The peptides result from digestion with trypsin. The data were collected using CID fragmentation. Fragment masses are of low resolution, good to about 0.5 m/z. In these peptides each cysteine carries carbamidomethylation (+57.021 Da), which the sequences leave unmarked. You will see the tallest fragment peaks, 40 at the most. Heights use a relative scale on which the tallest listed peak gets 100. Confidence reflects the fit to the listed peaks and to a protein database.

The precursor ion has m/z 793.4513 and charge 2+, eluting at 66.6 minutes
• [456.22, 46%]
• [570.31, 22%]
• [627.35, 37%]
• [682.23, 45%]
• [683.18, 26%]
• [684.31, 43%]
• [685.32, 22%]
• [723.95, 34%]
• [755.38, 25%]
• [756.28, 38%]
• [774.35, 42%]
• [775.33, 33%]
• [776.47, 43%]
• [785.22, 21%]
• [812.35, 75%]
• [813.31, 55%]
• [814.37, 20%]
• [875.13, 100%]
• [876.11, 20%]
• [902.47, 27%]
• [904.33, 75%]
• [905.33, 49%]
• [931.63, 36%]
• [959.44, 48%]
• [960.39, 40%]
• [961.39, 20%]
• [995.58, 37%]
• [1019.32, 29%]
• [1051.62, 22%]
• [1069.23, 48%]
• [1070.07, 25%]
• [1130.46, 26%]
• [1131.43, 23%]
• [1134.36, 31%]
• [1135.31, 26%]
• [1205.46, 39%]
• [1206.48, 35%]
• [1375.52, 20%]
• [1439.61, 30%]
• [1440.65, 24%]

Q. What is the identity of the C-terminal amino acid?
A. Lysine (K).

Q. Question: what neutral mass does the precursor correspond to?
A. The value is 1584.888 Da, the product of (m/z − 1.00728) and 2.

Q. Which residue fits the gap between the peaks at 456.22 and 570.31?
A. Subtraction gives 114.09, which matches the residue mass of asparagine (N) (114.04).

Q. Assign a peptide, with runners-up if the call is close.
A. VTAELLFGANNPVLK
P(correct): 99%
Could also be: none close

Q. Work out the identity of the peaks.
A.
  456.22 y4
  570.31 y5
  684.31 y6
  755.38 y7
  812.35 y8
  959.44 y9
  627.35 b6
  774.35 b7
  902.47 b9
  1130.46 b11
  1439.61 b14
  685.32 y6+i
  1131.43 b11+i
  1440.65 b14+i